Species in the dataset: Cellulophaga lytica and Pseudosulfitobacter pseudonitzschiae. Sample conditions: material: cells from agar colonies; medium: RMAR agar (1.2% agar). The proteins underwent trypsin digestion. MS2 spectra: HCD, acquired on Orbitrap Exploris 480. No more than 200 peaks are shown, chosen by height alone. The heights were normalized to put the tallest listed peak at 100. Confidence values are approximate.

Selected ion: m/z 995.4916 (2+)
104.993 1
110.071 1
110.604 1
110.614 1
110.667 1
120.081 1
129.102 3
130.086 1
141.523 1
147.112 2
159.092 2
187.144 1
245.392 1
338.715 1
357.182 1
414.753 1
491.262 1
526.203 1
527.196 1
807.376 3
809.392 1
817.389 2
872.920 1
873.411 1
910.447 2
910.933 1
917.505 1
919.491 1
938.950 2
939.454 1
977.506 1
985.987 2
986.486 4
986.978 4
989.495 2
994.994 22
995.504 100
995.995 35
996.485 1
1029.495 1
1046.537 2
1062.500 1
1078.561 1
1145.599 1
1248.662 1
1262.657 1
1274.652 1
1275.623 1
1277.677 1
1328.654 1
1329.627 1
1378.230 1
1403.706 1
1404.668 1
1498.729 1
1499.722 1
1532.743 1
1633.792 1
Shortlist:
* LGWTEEEVEQRAANMVK, 0.99
Mods: none
Elemental formula: C85H136N24O29S
Precursor mass error: +3.0 ppm
Matched intensity: 15%
Cleavages seen: 13 of 16
Protein's organism: Cellulophaga lytica
Measured neutral mass: 1988.969 Da
Residues whose order the peaks leave open: Q10-A13
Annotation: 147.112: y_1, 491.262: y_4, 917.505: y_8, 1046.537: y_9, 1145.599: y_10, 1274.652: y_11, 1403.706: y_12, 1532.743: y_13, 1633.792: y_14, 817.389: y_14^2, 910.447: y_15^2, 938.950: y_16^2, 1499.722: b_13, 807.376: b_14^2, 872.920: b_15^2, 129.102: y_1-18, 130.086: y_1-17, 1029.495: y_9-17, 986.486: p-18^2, 159.092: immonium W, 939.454: y_16^2 13C